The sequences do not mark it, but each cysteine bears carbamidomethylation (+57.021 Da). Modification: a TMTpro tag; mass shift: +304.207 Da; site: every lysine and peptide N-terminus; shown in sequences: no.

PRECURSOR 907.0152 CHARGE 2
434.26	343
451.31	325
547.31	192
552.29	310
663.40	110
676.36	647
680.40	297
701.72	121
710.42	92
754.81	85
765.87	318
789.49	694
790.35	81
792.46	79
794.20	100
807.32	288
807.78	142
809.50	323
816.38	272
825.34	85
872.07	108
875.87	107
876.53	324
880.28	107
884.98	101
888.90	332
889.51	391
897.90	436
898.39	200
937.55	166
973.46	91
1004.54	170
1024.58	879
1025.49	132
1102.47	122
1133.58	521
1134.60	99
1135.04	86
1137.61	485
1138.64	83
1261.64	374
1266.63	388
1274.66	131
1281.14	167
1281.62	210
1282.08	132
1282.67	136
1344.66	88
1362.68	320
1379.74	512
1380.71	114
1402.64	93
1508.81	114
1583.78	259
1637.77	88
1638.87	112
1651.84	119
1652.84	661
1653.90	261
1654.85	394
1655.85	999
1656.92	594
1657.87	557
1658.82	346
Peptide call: ELEISQEQTK 99%
Explained intensity: 50%
Cleavages seen: 9 of 9
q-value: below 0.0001
Source protein: Isoprenyl transferase (KY5_2614c, A0A291Q7P7)
Position in protein: 140-149
Precursor neutral mass: 1812.016 Da
Residues the ladder does not order: none
Fragment annotation: 434.26 [b1] | 451.31 [y1] | 547.31 [b2] | 552.29 [y2] | 663.40 [y3-NH3] | 676.36 [b3] | 680.40 [y3] | 789.49 [b4] | 790.35 [b4 13C] | 792.46 [y4-NH3] | 809.50 [y4] | 876.53 [b5] | 897.90 [prec-H2O++] | 937.55 [y5] | 1004.54 [b6] | 1024.58 [y6] | 1025.49 [y6 13C] | 1133.58 [b7] | 1134.60 [b7 13C] | 1137.61 [y7] | 1138.64 [y7 13C] | 1261.64 [b8] | 1266.63 [y8] | 1344.66 [b9-H2O] | 1362.68 [b9] | 1379.74 [y9] | 1380.71 [y9 13C]

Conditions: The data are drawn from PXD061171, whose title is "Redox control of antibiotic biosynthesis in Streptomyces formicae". The analysed material came from Streptomyces formicae. Conditions of this sample: material: whole-cell biomass; medium: SFM agar; time: 5 days growth. Proteins were proteolysed with trypsin. Setup: Orbitrap Eclipse, CID. Fragment m/z values are accurate only to about 0.5.